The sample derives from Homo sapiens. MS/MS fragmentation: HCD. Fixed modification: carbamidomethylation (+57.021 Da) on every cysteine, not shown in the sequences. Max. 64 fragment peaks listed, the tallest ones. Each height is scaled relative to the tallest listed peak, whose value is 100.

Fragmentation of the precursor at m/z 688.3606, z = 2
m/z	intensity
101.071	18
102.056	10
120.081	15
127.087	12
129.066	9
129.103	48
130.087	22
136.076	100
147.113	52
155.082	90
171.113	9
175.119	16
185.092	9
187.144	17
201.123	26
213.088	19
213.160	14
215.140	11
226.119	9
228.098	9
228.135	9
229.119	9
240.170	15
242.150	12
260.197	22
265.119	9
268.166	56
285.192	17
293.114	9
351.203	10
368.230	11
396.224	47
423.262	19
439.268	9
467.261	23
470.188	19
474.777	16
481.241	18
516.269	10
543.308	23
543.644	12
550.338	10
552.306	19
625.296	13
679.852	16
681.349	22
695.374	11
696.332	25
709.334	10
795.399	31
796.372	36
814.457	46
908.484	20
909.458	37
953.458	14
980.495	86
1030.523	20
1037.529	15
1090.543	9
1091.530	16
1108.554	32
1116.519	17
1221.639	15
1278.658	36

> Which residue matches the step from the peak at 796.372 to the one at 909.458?
The distance between the peaks is 113.086, which fits the residue mass of leucine or isoleucine (L/I), 113.084.

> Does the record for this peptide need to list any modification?
None.

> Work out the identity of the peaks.
y1 +K = 147.113 | y2 +L = 260.197 | y3 +Y = 423.262 | y4 +E = 552.306 | y5 +E = 681.349 | y6 +D = 796.372 | y7 +L = 909.458 | y8 +A = 980.495 | y9 +Q = 1108.554 | y10 +L = 1221.639 | y11 +G = 1278.658 | b2 +PG = 155.082 | b3 +L = 268.166 | b4 +Q = 396.224 | b5 +A = 467.261 | b7 +LD = 695.374 | b9 +EE = 953.458 | b10 +Y = 1116.519 | y1-H2O = 129.103 | y1-NH3 = 130.087 | y9-H2O = 1090.543 | y9-NH3 = 1091.530 | a2 = 127.087 | a3 = 240.170 | a4 = 368.230 | a5 = 439.268 | parent-NH3²⁺ = 679.852 | internal GL = 171.113 | internal LD-CO = 201.123 | internal LD = 229.119 | internal LQ = 242.150 | internal EY-CO = 265.119 | internal EY = 293.114 | imm Q = 101.071 | imm E = 102.056 | imm Y = 136.076

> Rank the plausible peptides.
1) PGLQALDEEYLK (prob. 0.99)

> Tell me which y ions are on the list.
y1, y2, y3, y4, y5, y6, y7, y8, y9, y10 and y11.

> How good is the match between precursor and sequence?
The error is +2.6 ppm, given a calculated m/z of 688.3588.

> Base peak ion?
The peak at m/z 136.076 comes from imm Y, that is, the immonium ion of tyrosine.